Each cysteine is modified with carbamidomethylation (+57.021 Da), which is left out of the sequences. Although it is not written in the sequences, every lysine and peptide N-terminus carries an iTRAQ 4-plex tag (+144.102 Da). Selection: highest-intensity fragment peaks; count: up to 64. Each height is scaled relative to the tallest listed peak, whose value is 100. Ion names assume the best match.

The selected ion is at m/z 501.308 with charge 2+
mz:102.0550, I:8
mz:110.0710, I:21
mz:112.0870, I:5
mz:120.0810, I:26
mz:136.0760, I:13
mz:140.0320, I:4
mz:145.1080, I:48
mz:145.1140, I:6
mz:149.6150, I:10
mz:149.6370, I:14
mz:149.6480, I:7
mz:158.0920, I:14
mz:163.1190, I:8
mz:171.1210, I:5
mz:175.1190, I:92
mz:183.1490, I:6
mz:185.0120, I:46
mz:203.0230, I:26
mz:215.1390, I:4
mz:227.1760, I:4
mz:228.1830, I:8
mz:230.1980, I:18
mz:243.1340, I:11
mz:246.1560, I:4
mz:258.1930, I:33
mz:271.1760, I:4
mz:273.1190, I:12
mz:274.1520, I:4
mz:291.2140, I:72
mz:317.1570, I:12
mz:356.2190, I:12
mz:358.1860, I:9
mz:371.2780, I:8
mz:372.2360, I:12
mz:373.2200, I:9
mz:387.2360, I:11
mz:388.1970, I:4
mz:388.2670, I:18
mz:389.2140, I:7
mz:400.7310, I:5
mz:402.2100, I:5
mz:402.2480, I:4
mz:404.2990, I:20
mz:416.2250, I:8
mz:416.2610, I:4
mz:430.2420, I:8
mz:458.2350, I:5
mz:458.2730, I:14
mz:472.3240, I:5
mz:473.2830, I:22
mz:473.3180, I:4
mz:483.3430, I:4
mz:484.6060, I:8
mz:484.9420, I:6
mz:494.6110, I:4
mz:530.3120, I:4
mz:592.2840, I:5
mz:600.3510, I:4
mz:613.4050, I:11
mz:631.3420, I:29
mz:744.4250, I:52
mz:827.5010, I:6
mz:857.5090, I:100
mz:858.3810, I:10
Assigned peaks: {"y1": 175.12, "y3": 389.21, "y5": 631.34, "y6": 744.43, "b1": 258.19, "b2": 371.28, "b4": 613.41, "b6": 827.50, "y1-NH3": 158.09, "y2-NH3": 273.12, "a1": 230.20, "a3": 472.32, "IEL internal": 356.22, "imm(E)": 102.06, "imm(R-NH3)": 112.09, "whole tag": 145.11}
Interpretation: LIELVDR
Probability correct: 75%
Next best: none found

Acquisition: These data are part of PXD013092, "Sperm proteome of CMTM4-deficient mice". Taxonomy: Mus musculus. Conditions of this sample: material: sperm; itraq mix: Cmtm4 knockout and wild type. Protease: trypsin. Measurements were performed with Q Exactive as the instrument.